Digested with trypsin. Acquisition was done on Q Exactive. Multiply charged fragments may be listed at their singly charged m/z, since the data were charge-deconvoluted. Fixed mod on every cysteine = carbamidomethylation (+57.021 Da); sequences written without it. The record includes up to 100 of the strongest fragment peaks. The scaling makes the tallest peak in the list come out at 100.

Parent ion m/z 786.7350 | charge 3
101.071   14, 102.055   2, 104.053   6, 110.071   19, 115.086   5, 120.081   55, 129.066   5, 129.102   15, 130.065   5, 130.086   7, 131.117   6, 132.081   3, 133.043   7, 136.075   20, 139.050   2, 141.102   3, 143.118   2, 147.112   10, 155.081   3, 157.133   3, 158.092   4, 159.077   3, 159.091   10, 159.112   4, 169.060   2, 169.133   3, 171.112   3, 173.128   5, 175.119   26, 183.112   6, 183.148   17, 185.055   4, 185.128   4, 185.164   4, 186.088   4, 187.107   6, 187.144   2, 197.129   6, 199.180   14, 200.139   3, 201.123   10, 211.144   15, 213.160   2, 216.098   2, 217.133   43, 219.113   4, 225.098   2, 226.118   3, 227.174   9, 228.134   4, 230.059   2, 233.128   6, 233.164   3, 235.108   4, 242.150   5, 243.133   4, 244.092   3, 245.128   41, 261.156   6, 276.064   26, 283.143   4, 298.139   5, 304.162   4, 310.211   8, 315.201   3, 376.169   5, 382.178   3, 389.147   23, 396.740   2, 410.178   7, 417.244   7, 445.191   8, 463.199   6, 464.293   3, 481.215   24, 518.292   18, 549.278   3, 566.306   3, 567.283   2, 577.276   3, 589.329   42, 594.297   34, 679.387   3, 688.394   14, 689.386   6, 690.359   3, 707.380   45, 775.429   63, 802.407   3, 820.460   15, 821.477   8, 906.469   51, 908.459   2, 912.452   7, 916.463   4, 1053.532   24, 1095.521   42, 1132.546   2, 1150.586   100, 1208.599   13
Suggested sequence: ANSHALILCDLPFMSVATLER 99%
PTMs: only the fixed ones; Chemical formula: C103H168N28O31S2; Theoretical neutral mass: 2357.1872 Da; Precursor mass error: -1.7 ppm; Cleavages seen: 17 of 20; Neutral mass: 2357.183 Da; Order not fixed by the main ion series: A1-N2, S3-H4, C9-D10
Marked peaks: 102.06 immonium E, 104.05 immonium M, 110.07 immonium H, 120.08 immonium F, 133.04 immonium C(cam), 143.12 internal VA-CO, 157.13 internal AL-CO, 158.09 a2, 159.11 internal SV-CO, 169.06 b2-NH3, 171.11 internal VA, 175.12 y1, 183.15 internal LP-CO, 185.13 internal AL, 186.09 b2, 187.11 internal SV, 199.18 internal LI-CO, 211.14 internal LP, 225.10 internal SH, 227.17 internal LI, 243.13 internal LE, 245.13 a3, 276.06 internal CD, 304.16 y2, 376.17 internal PFM, 389.15 internal LCD, 410.18 b4, 417.24 y3, 463.20 b5-H2O, 481.22 b5, 518.29 y4, 566.31 a6, 567.28 y10-NH3++, 577.28 b6-NH3, 589.33 y5, 594.30 b6, 679.39 a7, 688.39 y6, 690.36 b7-NH3, 707.38 b7, 775.43 y7, 820.46 b8, 906.47 y8, 912.45 b17-NH3++, 1053.53 y9, 1095.52 b10, 1150.59 y10, 1208.60 b11